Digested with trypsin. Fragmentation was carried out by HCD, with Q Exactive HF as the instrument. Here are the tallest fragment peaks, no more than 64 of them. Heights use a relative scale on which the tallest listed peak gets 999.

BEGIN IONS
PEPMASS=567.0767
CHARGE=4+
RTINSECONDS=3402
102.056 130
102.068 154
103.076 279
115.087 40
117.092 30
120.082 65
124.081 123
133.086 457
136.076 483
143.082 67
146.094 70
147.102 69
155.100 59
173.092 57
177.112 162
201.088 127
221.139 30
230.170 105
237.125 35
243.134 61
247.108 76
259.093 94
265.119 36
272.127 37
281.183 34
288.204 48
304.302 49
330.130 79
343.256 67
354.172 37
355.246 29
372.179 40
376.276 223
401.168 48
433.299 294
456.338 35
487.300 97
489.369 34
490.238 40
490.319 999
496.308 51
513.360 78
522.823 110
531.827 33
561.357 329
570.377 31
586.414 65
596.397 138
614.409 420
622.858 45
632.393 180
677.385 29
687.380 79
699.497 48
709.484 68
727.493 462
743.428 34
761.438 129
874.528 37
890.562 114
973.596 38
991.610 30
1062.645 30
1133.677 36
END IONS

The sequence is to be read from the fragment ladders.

Charge 4+ and m/z 567.0767 put the neutral mass of the precursor at 2264.278 Da.

The y series is read from the C-terminus and starts from water plus a proton (19.018):
y1 376.276: +357.258 = K(+229.16)
y2 433.299: +57.023 = G
y3 490.319: +57.020 = G
y4 561.357: +71.038 = A
y5 632.393: +71.036 = A
y6 761.438: +129.045 = E
y7 874.528: +113.090 = L/I
Taking the last y ion from MH+ leaves 1390.76 = a stretch of undetermined residues

From a start of one proton (1.007), the b ions read from the N-terminal end:
b1 343.256: +342.249 = L/I with the terminal +229.16
b2 456.338: +113.082 = L/I
b3 513.360: +57.022 = G
b4 614.409: +101.049 = T
b5 727.493: +113.084 = L/I
b6 890.562: +163.069 = Y
b7 991.610: +101.048 = T
b8 1062.645: +71.035 = A
b9 1133.677: +71.032 = A

Given the precursor mass, the b ion at 1133.677 and the y ion at 874.528 break bonds that are 258.09 apart: a gap consistent with E + E

So far the sequence reads [+229.1629]-LLGTLYTAA<gap 258.09>LEAAGGK[+229.1629], with masses in place of the unread parts. I and L are not distinguished.

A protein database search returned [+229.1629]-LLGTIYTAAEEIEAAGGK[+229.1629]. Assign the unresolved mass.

EE weighs 258.085, for the gap of 258.09.
Total: 2264.267 Da calculated, 2264.278 Da from the precursor.

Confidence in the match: very strong
Ion assignments: 376.276: y1 | 433.299: y2 | 490.319: y3 | 561.357: y4 | 281.183: y4++ | 632.393: y5 | 761.438: y6 | 874.528: y7 | 343.256: b1 | 456.338: b2 | 513.360: b3 | 614.409: b4 | 727.493: b5 | 890.562: b6 | 991.610: b7 | 1062.645: b8 | 1133.677: b9 | 743.428: y6-H2O | 596.397: b4-H2O | 709.484: b5-H2O | 973.596: b7-H2O | 586.414: a4 | 699.497: a5 | 115.087: internal AA-CO | 143.082: internal AA | 173.092: internal TA | 201.088: internal AE | 237.125: internal YT-CO | 243.134: internal EI | 247.108: internal YT-H2O | 259.093: internal EE | 265.119: internal YT | 272.127: internal AAE | 330.130: internal AEE | 372.179: internal EEI | 401.168: internal AAEE | 102.056: immonium E | 136.076: immonium Y | 230.170: cleaved tag